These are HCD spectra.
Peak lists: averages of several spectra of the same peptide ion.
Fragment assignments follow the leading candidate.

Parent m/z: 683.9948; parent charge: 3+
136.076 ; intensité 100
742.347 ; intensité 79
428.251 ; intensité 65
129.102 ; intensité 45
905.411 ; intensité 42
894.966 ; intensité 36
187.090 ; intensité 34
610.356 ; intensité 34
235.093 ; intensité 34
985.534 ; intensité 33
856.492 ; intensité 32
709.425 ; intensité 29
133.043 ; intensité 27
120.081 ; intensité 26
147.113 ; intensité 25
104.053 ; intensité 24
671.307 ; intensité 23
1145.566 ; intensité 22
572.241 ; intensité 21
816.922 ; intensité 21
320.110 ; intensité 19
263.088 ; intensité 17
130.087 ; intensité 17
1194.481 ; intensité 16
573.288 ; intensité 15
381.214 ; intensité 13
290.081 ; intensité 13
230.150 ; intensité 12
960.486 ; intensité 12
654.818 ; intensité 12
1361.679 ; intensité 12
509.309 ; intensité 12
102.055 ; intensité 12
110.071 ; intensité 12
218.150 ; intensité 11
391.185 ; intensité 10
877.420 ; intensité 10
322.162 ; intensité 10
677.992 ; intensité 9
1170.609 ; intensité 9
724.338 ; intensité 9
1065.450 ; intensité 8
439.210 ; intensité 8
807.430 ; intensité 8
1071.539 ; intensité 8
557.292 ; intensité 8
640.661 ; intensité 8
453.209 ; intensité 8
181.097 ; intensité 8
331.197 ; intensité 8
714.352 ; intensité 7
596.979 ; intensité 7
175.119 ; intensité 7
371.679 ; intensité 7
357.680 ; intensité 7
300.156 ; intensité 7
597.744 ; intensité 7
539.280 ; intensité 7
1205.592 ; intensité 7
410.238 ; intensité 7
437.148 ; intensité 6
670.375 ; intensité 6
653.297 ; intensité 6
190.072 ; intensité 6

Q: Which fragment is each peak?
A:
| m/z | ion |
|---|---|
| 147.113 | y1 |
| 218.150 | y2 |
| 381.214 | y3 |
| 509.309 | y4 |
| 610.356 | y5 |
| 709.425 | y6 |
| 856.492 | y7 |
| 985.534 | y8 |
| 1145.566 | y9 |
| 573.288 | y9(2+) |
| 654.818 | y10(2+) |
| 572.241 | b5 |
| 671.307 | b6 |
| 742.347 | b7 |
| 371.679 | b7(2+) |
| 905.411 | b8 |
| 453.209 | b8(2+) |
| 1065.450 | b9 |
| 1194.481 | b10 |
| 597.744 | b10(2+) |
| 129.102 | y1-18 |
| 130.087 | y1-17 |
| 653.297 | b6-18 |
| 724.338 | b7-18 |
| 102.055 | a1 |
| 714.352 | a7 |
| 877.420 | a8 |
| 677.992 | prec-18(3+) |
| 230.150 | int. TK |
| 290.081 | int. C[+57.0215]E |
| 437.148 | int. C[+57.0215]EF |
| 120.081 | imm(F) |
| 133.043 | imm(C(cam)) |
| 136.076 | imm(Y) |

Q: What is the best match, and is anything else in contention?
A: EGRNDVAYC[+57.0215]EFVTKYAK
Assignment confidence: 99%

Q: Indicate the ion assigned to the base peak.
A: The identity of the m/z 136.076 peak is imm(Y): the immonium ion of tyrosine.

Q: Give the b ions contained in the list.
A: b5, b6, b7, b8, b9 and b10.

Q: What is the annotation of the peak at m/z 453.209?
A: At m/z 453.209: b8(2+), corresponding to the first 8 residues (EGRNDVAY), charge 2+.